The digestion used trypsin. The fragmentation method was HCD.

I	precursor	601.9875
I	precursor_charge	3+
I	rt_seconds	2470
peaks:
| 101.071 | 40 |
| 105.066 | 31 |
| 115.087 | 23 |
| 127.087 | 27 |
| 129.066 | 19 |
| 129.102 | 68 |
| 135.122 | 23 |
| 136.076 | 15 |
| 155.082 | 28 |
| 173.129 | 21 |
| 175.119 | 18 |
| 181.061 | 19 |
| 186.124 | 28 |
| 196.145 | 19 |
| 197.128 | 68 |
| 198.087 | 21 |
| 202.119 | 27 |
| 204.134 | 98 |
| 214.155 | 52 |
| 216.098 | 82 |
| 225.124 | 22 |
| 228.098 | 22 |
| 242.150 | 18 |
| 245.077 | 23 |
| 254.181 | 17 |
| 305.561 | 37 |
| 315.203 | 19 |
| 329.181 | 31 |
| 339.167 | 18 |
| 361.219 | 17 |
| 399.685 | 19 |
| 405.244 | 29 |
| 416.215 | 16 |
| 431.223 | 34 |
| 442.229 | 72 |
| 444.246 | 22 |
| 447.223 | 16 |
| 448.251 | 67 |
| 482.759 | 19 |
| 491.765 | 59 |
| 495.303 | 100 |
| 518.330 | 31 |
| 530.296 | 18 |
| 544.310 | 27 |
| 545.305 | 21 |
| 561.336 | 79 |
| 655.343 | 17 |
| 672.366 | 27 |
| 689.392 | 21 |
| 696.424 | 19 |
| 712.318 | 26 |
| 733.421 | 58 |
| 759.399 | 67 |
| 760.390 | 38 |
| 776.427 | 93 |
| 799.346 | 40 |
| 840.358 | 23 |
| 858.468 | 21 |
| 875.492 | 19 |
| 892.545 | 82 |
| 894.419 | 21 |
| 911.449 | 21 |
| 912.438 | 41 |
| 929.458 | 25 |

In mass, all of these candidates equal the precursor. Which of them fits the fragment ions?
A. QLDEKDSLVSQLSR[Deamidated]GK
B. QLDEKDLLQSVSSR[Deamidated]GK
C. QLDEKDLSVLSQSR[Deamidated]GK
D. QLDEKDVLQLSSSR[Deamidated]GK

Answer: A
Counting the matched b and y ions gives 9 for A, 4 for B, 7 for C and 4 for D.

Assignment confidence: highly likely, 90%
Explained peaks: 101.071 [a1], 129.102 [y1-H2O], 186.124 [y2-H2O], 198.087 [internal SQ-H2O], 204.134 [y2], 214.155 [a2], 216.098 [internal SQ], 225.124 [b2-NH3], 242.150 [b2], 245.077 [internal DE], 329.181 [a3], 339.167 [b3-H2O], 361.219 [y3], 399.685 [b7-H2O²⁺], 416.215 [internal SQLS], 431.223 [y4-NH3], 444.246 [internal KDSL], 448.251 [y4], 544.310 [y5-NH3], 561.336 [y5], 672.366 [y6-NH3], 689.392 [y6], 712.318 [b6-NH3], 759.399 [y7-NH3], 776.427 [y7], 799.346 [b7-NH3], 858.468 [y8-NH3], 875.492 [y8], 911.449 [b8-H2O], 912.438 [b8-NH3], 929.458 [b8]